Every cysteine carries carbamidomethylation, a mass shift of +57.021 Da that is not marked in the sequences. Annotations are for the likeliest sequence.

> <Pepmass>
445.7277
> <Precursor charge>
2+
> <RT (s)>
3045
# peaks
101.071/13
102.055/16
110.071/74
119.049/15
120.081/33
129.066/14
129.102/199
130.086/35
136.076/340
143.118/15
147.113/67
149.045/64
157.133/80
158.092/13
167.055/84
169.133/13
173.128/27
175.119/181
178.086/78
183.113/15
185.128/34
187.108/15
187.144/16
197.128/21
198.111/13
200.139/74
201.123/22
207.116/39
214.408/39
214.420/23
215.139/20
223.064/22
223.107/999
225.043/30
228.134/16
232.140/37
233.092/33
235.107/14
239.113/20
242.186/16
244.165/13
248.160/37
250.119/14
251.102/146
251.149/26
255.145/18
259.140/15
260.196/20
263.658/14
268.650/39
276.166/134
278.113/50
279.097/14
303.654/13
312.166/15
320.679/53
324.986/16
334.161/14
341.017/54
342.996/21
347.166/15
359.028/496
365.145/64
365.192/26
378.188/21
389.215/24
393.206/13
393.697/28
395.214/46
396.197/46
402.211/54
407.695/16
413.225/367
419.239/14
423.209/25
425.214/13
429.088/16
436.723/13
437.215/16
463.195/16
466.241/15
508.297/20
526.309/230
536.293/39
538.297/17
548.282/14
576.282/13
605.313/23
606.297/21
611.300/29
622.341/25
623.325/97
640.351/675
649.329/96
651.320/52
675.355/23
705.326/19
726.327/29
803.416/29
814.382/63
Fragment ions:
| m/z | ion |
|---|---|
| 110.071 | Imm-H |
| 136.076 | Imm-Y |
| 158.092 | y1-17 |
| 175.119 | y1 |
| 200.139 | int. NI-28 |
| 223.107 | a2 |
| 228.134 | int. NI |
| 233.092 | b2-18 |
| 239.113 | int. HT |
| 250.119 | int. YN-28 |
| 251.102 | b2 |
| 251.149 | int. IH |
| 255.145 | y4-17(2+) |
| 259.140 | y2-17 |
| 263.658 | y4(2+) |
| 276.166 | y2 |
| 278.113 | int. YN |
| 312.166 | y5-17(2+) |
| 320.679 | y5(2+) |
| 365.145 | b3 |
| 365.192 | int. NIH |
| 393.206 | y6-18(2+) |
| 393.697 | y6-17(2+) |
| 395.214 | y3-18 |
| 396.197 | y3-17 |
| 402.211 | y6(2+) |
| 413.225 | y3 |
| 436.723 | prec-18(2+) |
| 437.215 | prec-17(2+) |
| 466.241 | int. NIHT |
| 508.297 | y4-18 |
| 526.309 | y4 |
| 622.341 | y5-18 |
| 623.325 | y5-17 |
| 640.351 | y5 |
| 803.416 | y6 |
ID: SYNIHTR
ID confidence: confident
Formula: C38H59N13O12 | Precursor mass error: +0.3 ppm | Bonds covered: 6 of 6 | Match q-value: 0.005 | Residues whose order the peaks leave open: none

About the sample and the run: Peptides were generated by digestion with trypsin.